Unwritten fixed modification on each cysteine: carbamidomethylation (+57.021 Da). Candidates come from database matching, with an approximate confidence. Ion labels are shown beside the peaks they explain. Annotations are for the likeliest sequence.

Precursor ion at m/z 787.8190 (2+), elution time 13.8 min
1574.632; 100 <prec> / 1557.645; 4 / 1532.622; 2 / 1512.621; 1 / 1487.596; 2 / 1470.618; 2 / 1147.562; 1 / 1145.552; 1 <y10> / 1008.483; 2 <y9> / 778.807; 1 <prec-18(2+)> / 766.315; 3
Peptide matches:
* DN(-nh3)GCHGGDQLEAYR | 35%

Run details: The sample was obtained from Phytophthora nicotianae. The proteins were cleaved with trypsin. What were the spectra measured on? timsTOF Pro.